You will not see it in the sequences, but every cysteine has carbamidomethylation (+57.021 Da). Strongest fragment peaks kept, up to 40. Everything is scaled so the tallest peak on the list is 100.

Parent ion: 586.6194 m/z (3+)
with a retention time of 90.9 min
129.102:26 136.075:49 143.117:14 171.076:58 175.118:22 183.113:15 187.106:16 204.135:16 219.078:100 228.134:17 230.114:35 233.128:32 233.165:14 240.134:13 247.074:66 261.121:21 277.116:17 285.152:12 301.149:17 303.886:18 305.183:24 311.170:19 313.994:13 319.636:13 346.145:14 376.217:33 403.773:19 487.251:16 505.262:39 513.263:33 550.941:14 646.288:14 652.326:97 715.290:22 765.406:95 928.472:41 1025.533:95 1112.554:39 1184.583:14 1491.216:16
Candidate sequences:
  DMVTQASPYLFEATGK, 0.99
Molecular formula: C78H120N18O26S; Monoisotopic mass: 1756.8342 Da; Mass error: +1.2 ppm; Bond coverage: 11 of 15; Neutral mass: 1756.836 Da; Order taken from the database: D1-M2, T4-A6, G15-K16
Marked peaks: y1-H2O 129.102, imm Y 136.075, y2-NH3 187.106, y2 204.135, a2 219.078, int TQ 230.114, int PY-CO 233.128, b2 247.074, int PY 261.121, int FE 277.116, int TQA 301.149, y3 305.183, b3 346.145, y4 376.217, y5-H2O 487.251, y5 505.262, y9++ 513.263, b6 646.288, y6 652.326, y7 765.406, y8 928.472, y9 1025.533, y10 1112.554

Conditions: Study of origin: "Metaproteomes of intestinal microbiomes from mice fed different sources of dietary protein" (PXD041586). Study of how the source of dietary protein changes gut microbiota composition and function in mice, using metaproteomics of fecal samples. Conventional and germ-free C57BL/6J mice were fed a series of defined diets (soy, casein, brown rice, yeast, pea, egg white protein at 20% or 40%) for one week each, with feces collected at the end of each week. Fecal pellets bead-beaten in SDT buffer, FASP with trypsin digestion; 600 ng peptides on 75 cm C18 EASY-Spray column, 140-min gradient, Q Exactive HF data-dependent acquisition; spectral counting. Conditions of this sample: strain: C57BL/6J; material: feces; treatment: 20% casein protein diet. Proteolytic enzyme: trypsin. Fragmentation: HCD; instrument: Q Exactive HF.